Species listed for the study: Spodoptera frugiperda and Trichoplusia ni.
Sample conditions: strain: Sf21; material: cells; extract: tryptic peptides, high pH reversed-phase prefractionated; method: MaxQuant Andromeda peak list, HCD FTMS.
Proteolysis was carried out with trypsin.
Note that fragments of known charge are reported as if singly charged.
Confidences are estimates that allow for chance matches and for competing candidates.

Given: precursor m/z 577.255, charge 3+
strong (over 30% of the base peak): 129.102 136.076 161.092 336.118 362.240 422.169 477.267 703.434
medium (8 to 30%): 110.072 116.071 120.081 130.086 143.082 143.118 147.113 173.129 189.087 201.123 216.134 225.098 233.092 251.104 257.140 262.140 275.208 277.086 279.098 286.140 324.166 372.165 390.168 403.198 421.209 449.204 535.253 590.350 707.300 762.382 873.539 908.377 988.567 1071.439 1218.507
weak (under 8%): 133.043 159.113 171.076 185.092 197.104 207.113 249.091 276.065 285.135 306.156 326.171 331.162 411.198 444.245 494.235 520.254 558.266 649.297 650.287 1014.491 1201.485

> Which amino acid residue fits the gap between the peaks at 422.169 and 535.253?
A residue mass of 113.084, that of leucine or isoleucine (L/I), matches the observed gap of 113.084.

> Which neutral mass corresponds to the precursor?
1728.743 Da, where the mass equals 3 times (m/z − 1.00728).

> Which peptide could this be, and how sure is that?
TSVSHFYSNGDIC(+57.02)DK (0.99)

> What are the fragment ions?
147.113 [y1], 262.140 [y2], 422.169 [y3], 535.253 [y4], 650.287 [y5], 707.300 [y6], 908.377 [y8], 1071.439 [y9], 1218.507 [y10], 189.087 [b2], 129.102 [y1-H2O], 130.086 [y1-NH3], 1201.485 [y10-NH3], 171.076 [b2-H2O], 494.235 [b5-H2O], 161.092 [a2], 286.140 [int GDI], 306.156 [int VSH-H2O], 324.166 [int VSH], 372.165 [int SHF], 411.198 [int SVSH], 110.072 [imm H], 120.081 [imm F], 133.043 [imm C(cam)], 136.076 [imm Y]

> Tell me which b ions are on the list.
b2.

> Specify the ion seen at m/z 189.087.
The ion observed at m/z 189.087 is b2. It represents the first 2 residues (TS), charge 1+.

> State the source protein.
Endoplasmic reticulum lectin 1 (LOC118265497, A0A9R0CZ28, Spodoptera frugiperda), residues 427 to 441; it is shared, with other genes numbering 2.

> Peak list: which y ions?
y1, y2, y3, y4, y5, y6, y8, y9 and y10.